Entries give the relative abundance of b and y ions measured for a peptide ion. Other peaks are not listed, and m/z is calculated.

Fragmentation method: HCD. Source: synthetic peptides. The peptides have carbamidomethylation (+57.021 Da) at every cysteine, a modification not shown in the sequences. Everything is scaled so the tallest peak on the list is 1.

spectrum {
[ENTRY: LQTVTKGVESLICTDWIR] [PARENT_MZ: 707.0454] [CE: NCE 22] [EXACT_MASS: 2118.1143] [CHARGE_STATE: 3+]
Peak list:
175.119, 0.064 [y1]
242.150, 0.354 [b2]
288.203, 0.039 [y2]
343.198, 0.048 [b3]
414.253, 0.006 [b8++]
425.697, 0.163 [y6++]
442.266, 0.030 [b4]
474.282, 0.068 [y3]
478.774, 0.034 [b9++]
482.239, 0.205 [y7++]
522.290, 0.170 [b10++]
538.781, 0.032 [y8++]
543.314, 0.017 [b5]
578.832, 0.250 [b11++]
582.298, 0.025 [y9++]
589.309, 0.091 [y4]
635.374, 0.152 [b12++]
646.819, 0.021 [y10++]
671.409, 0.022 [b6]
690.357, 0.266 [y5]
715.390, 0.092 [b13++]
728.430, 0.010 [b7]
765.913, 0.014 [b14++]
788.911, 0.010 [y13++]
823.427, 0.029 [b15++]
827.499, 0.033 [b8]
839.435, 0.082 [y14++]
850.388, 0.858 [y6]
888.969, 0.124 [y15++]
916.467, 0.027 [b16++]
939.493, 1.000 [y16++]
956.541, 0.049 [b9]
963.472, 0.405 [y7]
973.009, 0.007 [b17++]
1003.522, 0.029 [y17++]
1043.573, 0.087 [b10]
1076.556, 0.031 [y8]
1156.657, 0.192 [b11]
1163.588, 0.042 [y9]
1269.741, 0.068 [b12]
1292.630, 0.015 [y10]
1448.720, 0.012 [y12]
}

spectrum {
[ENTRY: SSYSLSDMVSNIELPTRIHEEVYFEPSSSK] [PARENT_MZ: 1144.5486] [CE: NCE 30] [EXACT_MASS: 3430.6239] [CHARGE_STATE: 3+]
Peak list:
147.113, 0.090 [y1]
175.071, 0.089 [b2]
234.145, 0.089 [y2]
321.177, 0.082 [y3]
338.135, 0.079 [b3]
425.167, 0.138 [b4]
505.262, 1.000 [y5]
634.304, 0.145 [y6]
740.310, 0.058 [b7]
781.373, 0.104 [y7]
944.436, 0.177 [y8]
953.471, 0.155 [y16++]
1010.013, 0.076 [y17++]
1043.504, 0.091 [y9]
1074.534, 0.070 [y18++]
1231.614, 0.147 [y21++]
1281.148, 0.055 [y22++]
1438.649, 0.071 [y12]
}

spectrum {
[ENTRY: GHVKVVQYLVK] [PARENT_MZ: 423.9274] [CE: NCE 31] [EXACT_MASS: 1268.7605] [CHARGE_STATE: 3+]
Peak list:
147.113, 0.850 [y1]
195.088, 1.000 [b2]
211.629, 0.015 [b4++]
246.181, 0.541 [y2]
261.163, 0.241 [b5++]
261.668, 0.035 [y4++]
294.156, 0.392 [b3]
310.698, 0.118 [b6++]
359.265, 0.248 [y3]
374.727, 0.079 [b7++]
375.231, 0.123 [y6++]
422.251, 0.159 [b4]
456.259, 0.352 [b8++]
488.813, 0.161 [y8++]
512.801, 0.119 [b9++]
521.319, 0.299 [b5]
522.329, 0.522 [y4]
538.347, 0.161 [y9++]
620.388, 0.122 [b6]
650.387, 0.273 [y5]
748.446, 0.156 [b7]
749.456, 0.189 [y6]
848.524, 0.208 [y7]
911.510, 0.222 [b8]
1024.594, 0.074 [b9]
}

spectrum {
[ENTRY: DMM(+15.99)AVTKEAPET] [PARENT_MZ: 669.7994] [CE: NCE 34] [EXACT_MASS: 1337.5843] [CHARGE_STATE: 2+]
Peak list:
120.066, 0.213 [y1]
247.075, 0.227 [b2]
249.108, 0.063 [y2]
346.161, 1.000 [y3]
394.110, 0.813 [b3]
397.183, 0.010 [b7++]
417.198, 0.151 [y4]
461.704, 0.024 [b8++]
465.147, 0.473 [b4]
497.223, 0.012 [b9++]
545.749, 0.010 [b10++]
546.241, 0.014 [y5]
546.766, 0.013 [y10++]
564.216, 0.141 [b5]
665.263, 0.069 [b6]
674.336, 0.110 [y6]
775.383, 0.270 [y7]
793.358, 0.013 [b7]
874.452, 0.099 [y8]
922.401, 0.092 [b8]
945.489, 0.094 [y9]
993.438, 0.144 [b9]
1092.524, 0.027 [y10]
1219.533, 0.008 [b11]
}

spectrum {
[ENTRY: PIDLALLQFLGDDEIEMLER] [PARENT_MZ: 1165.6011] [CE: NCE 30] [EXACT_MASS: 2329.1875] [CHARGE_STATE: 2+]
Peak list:
175.119, 0.210 [y1]
211.144, 0.147 [b2]
304.162, 0.073 [y2]
326.171, 1.000 [b3]
417.246, 0.075 [y3]
439.255, 0.392 [b4]
510.292, 0.733 [b5]
548.286, 0.148 [y4]
623.376, 0.480 [b6]
677.329, 0.090 [y5]
736.460, 0.126 [b7]
790.413, 0.090 [y6]
854.417, 0.074 [y14++]
864.519, 0.041 [b8]
919.455, 0.259 [y7]
1011.587, 0.035 [b9]
1034.482, 0.223 [y8]
1149.509, 0.110 [y9]
1206.531, 0.585 [y10]
1319.615, 0.338 [y11]
1466.683, 0.428 [y12]
1594.742, 0.159 [y13]
1707.826, 0.156 [y14]
1820.910, 0.090 [y15]
}

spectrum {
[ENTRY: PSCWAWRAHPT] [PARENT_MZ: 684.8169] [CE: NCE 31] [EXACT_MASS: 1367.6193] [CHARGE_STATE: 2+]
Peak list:
185.092, 0.085 [b2]
217.118, 1.000 [y2]
345.123, 0.127 [b3]
354.177, 0.038 [y3]
425.214, 0.024 [y4]
508.232, 0.031 [b8++]
531.202, 0.026 [b4]
576.761, 0.297 [b9++]
581.315, 0.069 [y5]
592.775, 0.105 [y9++]
602.239, 0.026 [b5]
625.288, 0.058 [b10++]
636.291, 0.096 [y10++]
767.395, 0.133 [y6]
838.432, 0.177 [y7]
944.420, 0.057 [b7]
1015.457, 0.106 [b8]
1024.511, 0.137 [y8]
1152.516, 0.575 [b9]
1184.542, 0.081 [y9]
1271.574, 0.075 [y10]
}

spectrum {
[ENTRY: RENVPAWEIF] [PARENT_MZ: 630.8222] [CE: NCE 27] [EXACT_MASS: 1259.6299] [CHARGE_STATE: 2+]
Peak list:
166.086, 0.144 [y1]
279.170, 0.226 [y2]
286.151, 0.002 [b2]
298.661, 0.013 [b5++]
334.180, 0.013 [b6++]
400.194, 0.012 [b3]
408.213, 0.013 [y3]
427.219, 0.162 [b7++]
491.741, 0.205 [b8++]
499.262, 0.329 [b4]
548.283, 0.023 [b9++]
594.292, 0.008 [y4]
596.315, 0.009 [b5]
667.352, 0.349 [b6]
762.382, 0.049 [y6]
853.432, 0.307 [b7]
982.474, 1.000 [b8]
1095.558, 0.084 [b9]
}

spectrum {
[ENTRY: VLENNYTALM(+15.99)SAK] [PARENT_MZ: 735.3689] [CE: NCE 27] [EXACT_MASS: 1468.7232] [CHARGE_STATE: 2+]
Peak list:
147.113, 0.062 [y1]
213.160, 0.695 [b2]
218.150, 0.060 [y2]
305.182, 0.199 [y3]
342.202, 0.139 [b3]
452.217, 0.264 [y4]
456.245, 0.049 [b4]
507.750, 0.009 [y9++]
564.771, 0.039 [y10++]
565.301, 0.275 [y5]
570.288, 0.083 [b5]
629.293, 0.107 [y11++]
636.339, 0.396 [y6]
685.835, 0.125 [y12++]
733.352, 0.059 [b6]
737.386, 1.000 [y7]
834.399, 0.011 [b7]
900.450, 0.490 [y8]
905.436, 0.018 [b8]
1014.492, 0.312 [y9]
1018.520, 0.014 [b9]
1128.535, 0.531 [y10]
1165.556, 0.015 [b10]
1257.578, 0.568 [y11]
1323.625, 0.011 [b12]
1370.662, 0.038 [y12]
}

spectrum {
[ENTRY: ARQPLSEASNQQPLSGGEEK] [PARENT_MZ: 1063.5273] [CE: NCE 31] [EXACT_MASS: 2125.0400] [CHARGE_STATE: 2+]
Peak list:
147.113, 0.065 [y1]
228.146, 0.091 [b2]
276.155, 0.158 [y2]
356.204, 0.122 [b3]
405.198, 0.036 [y3]
462.219, 0.132 [y4]
519.241, 0.344 [y5]
527.767, 0.015 [b10++]
566.341, 0.115 [b5]
591.797, 0.061 [b11++]
606.273, 0.460 [y6]
653.373, 0.058 [b6]
655.826, 0.047 [b12++]
704.352, 0.013 [b13++]
719.357, 0.041 [y7]
782.416, 0.136 [b7]
816.410, 1.000 [y8]
853.453, 0.117 [b8]
885.929, 0.019 [y17++]
925.953, 0.022 [b18++]
940.485, 0.067 [b9]
944.468, 0.062 [y9]
990.474, 0.022 [b19++]
1028.009, 0.012 [y19++]
1054.528, 0.332 [b10]
1072.527, 0.040 [y10]
1182.586, 0.172 [b11]
1186.570, 0.026 [y11]
1273.602, 0.053 [y12]
1310.645, 0.732 [b12]
1344.639, 0.041 [y13]
1407.698, 0.015 [b13]
1473.682, 0.025 [y14]
1520.782, 0.142 [b14]
1560.714, 0.037 [y15]
1607.814, 0.086 [b15]
1664.835, 0.055 [b16]
1721.857, 0.026 [b17]
1770.850, 0.046 [y17]
1850.899, 0.045 [b18]
1979.942, 0.016 [b19]
}

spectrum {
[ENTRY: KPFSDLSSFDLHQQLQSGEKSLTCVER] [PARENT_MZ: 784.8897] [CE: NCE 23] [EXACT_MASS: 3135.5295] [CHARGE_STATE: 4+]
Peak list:
175.119, 0.110 [y1]
226.155, 0.188 [b2]
389.200, 0.020 [y6++]
432.716, 0.041 [y7++]
496.763, 0.111 [y8++]
561.285, 0.026 [y9++]
562.767, 0.031 [b10++]
563.261, 0.070 [y4]
575.282, 0.043 [b5]
589.795, 0.024 [y10++]
633.311, 0.045 [y11++]
633.983, 0.188 [y16+++]
664.308, 0.151 [y5]
671.678, 1.000 [y17+++]
687.838, 0.174 [b12++]
697.341, 0.058 [y12++]
710.020, 0.037 [y18+++]
751.867, 0.115 [b13++]
758.378, 0.052 [b20+++]
775.398, 0.042 [b7]
777.392, 0.220 [y6]
787.389, 0.055 [b21+++]
788.053, 0.077 [y20+++]
815.897, 0.057 [b14++]
817.064, 0.042 [y21+++]
817.912, 0.121 [y14++]
854.759, 0.048 [y22+++]
864.424, 0.206 [y7]
872.439, 0.044 [b15++]
881.941, 0.225 [y15++]
922.112, 0.083 [y24+++]
936.468, 0.044 [b16++]
950.471, 0.112 [y16++]
971.135, 0.128 [y25+++]
1003.485, 0.203 [y26+++]
1073.016, 0.083 [b19++]
1124.526, 0.222 [b10]
1137.063, 0.040 [b20++]
1237.610, 0.052 [b11]
}

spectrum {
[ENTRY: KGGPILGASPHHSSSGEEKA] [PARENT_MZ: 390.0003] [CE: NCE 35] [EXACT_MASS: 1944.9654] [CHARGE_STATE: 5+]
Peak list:
186.124, 0.063 [b2]
218.150, 0.431 [y2]
243.145, 0.531 [b3]
310.648, 0.012 [y6++]
340.198, 0.866 [b4]
347.193, 0.193 [y3]
389.179, 0.094 [y11+++]
397.680, 0.013 [y8++]
418.190, 0.066 [y12+++]
453.282, 1.000 [b5]
460.876, 0.018 [y14+++]
466.209, 0.081 [y9++]
476.235, 0.039 [y4]
533.257, 0.094 [y5]
534.739, 0.221 [y10++]
583.265, 0.226 [y11++]
620.289, 0.054 [y6]
626.781, 0.101 [y12++]
662.300, 0.047 [y13++]
690.811, 0.245 [y14++]
707.321, 0.058 [y7]
794.353, 0.131 [y8]
931.412, 0.134 [y9]
1068.470, 0.023 [y10]
}

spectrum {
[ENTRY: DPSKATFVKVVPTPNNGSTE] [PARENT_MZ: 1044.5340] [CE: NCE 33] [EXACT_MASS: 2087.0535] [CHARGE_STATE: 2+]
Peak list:
148.060, 0.105 [y1]
213.087, 0.192 [b2]
249.108, 0.141 [y2]
300.119, 0.251 [b3]
428.214, 0.172 [b4]
499.251, 0.225 [b5]
507.205, 0.104 [y5]
600.299, 0.113 [b6]
718.300, 1.000 [y7]
747.367, 0.194 [b7]
795.412, 0.095 [y15++]
846.436, 0.238 [b8]
916.401, 0.484 [y9]
974.531, 0.142 [b9]
1015.469, 0.211 [y10]
1073.599, 0.268 [b10]
1172.667, 0.383 [b11]
1242.632, 0.118 [y12]
}

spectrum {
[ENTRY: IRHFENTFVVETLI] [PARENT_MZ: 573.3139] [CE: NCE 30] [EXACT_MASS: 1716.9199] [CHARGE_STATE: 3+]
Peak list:
132.102, 0.457 [y1]
245.186, 0.149 [y2]
449.730, 0.223 [b7++]
523.264, 0.569 [b8++]
572.799, 1.000 [b9++]
622.333, 0.422 [b10++]
686.854, 0.304 [b11++]
737.378, 0.153 [b12++]
898.453, 0.069 [b7]
1045.521, 0.146 [b8]
1144.590, 0.282 [b9]
1243.658, 0.037 [b10]
}

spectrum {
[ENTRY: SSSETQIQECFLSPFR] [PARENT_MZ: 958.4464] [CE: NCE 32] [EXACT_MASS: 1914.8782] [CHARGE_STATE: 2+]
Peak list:
175.071, 0.065 [b2]
175.119, 0.149 [y1]
262.103, 0.032 [b3]
322.187, 0.038 [y2]
391.146, 0.075 [b4]
419.240, 0.674 [y3]
492.194, 0.096 [b5]
506.272, 0.714 [y4]
619.356, 0.184 [y5]
620.252, 0.106 [b6]
733.336, 0.076 [b7]
766.425, 0.179 [y6]
861.395, 0.022 [b8]
926.455, 0.354 [y7]
990.437, 0.018 [b9]
1055.498, 0.468 [y8]
1150.468, 0.014 [b10]
1183.556, 1.000 [y9]
1296.641, 0.541 [y10]
1424.699, 0.215 [y11]
1525.747, 0.151 [y12]
1654.789, 0.019 [y13]
}